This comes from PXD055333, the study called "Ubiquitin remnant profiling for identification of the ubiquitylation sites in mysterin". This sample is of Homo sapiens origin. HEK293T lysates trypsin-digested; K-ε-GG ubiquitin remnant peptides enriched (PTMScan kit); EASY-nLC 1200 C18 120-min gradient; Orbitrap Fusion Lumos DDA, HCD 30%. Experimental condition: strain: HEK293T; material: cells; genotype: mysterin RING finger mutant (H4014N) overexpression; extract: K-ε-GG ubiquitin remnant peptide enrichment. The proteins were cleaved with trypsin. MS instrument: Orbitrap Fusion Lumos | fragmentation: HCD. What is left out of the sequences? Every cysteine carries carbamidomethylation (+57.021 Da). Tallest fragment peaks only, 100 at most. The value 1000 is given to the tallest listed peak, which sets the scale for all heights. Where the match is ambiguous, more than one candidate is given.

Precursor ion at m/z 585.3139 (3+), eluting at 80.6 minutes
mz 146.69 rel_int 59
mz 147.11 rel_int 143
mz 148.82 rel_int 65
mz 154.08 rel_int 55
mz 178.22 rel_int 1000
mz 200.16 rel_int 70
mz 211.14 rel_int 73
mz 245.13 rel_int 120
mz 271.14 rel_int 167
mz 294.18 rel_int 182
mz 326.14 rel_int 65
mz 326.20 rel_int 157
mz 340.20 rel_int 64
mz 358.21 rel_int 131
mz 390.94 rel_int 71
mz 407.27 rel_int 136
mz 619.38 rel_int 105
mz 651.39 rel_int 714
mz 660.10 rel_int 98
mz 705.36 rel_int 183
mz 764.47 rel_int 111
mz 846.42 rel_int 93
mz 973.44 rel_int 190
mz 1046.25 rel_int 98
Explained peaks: 147.11 (y_1 +K), 294.18 (y_2 +F), 407.27 (y_3 +L), 651.39 (y_5 +PF), 326.20 (y_5²⁺), 764.47 (y_6 +L), 705.36 (b_5), 973.44 (b_8-NH3), 211.14 (int LP), 245.13 (int PF), 358.21 (int LPF)
Peptide call: VK[GG]DTFNGNLPFLFK
Est. probability: 0.90
Modified residues: a diglycine remnant of ubiquitin on K2; Precursor mass error: -0.0 ppm; Intensity explained: 52%; Bonds covered: 6 of 13; Protein: Mannose-6-phosphate isomerase (MPI, P34949); Neutral mass: 1752.920 Da; Residues whose order the peaks leave open: V1-F5, N6-N8, P10-F11